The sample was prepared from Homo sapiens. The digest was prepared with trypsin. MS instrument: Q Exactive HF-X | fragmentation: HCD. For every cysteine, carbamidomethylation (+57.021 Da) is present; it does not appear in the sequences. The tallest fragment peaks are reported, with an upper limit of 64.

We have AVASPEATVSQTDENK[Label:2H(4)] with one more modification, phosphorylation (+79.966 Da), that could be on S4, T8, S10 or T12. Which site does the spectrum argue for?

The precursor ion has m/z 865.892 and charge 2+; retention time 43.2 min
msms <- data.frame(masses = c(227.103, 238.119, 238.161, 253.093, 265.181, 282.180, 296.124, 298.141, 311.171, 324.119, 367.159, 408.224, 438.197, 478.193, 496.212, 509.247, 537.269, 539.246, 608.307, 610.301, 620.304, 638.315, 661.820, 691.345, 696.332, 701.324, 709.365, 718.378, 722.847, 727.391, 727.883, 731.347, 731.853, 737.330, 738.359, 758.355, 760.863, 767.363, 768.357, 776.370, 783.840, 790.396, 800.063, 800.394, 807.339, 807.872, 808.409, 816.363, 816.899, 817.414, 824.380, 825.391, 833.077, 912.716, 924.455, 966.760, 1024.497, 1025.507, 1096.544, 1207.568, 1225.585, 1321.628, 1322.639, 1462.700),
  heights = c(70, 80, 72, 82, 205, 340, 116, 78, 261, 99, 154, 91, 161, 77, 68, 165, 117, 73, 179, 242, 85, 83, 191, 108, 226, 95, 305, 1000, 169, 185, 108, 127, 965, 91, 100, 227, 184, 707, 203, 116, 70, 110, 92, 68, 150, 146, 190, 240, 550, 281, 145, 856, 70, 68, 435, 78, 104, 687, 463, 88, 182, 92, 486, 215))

The evidence from y9 at 1025.507, y10 at 1096.544 and y12 at 1322.639 fits S4 and not T8. For y7 at 825.391, y9 at 1025.507 and y12 at 1322.639, S4 gives a match and placement on S10 gives none. What is seen for y7 at 825.391, y9 at 1025.507 and y12 at 1322.639 fits S4 and does not fit T12. AVAS[Phospho]PEATVSQTDENK[Label:2H(4)], modified at S4.

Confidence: confident, 99%
Peak annotations: 227.103 (internal-PE); 265.181 (y2); 298.141 (internal-PEA); 311.171 (b4-H3PO4); 408.224 (b5-H3PO4); 509.247 (y4); 537.269 (b6-H3PO4); 608.307 (b7-H3PO4); 610.301 (y5); 661.820 (y12++); 696.332 (y13-H3PO4++); 731.853 (y14-H3PO4++); 738.359 (y6); 816.899 (precursor-H3PO4++); 825.391 (y7); 924.455 (y8); 1025.507 (y9); 1096.544 (y10); 1207.568 (y11-H2O); 1225.585 (y11); 1322.639 (y12); 1462.700 (y14-H3PO4)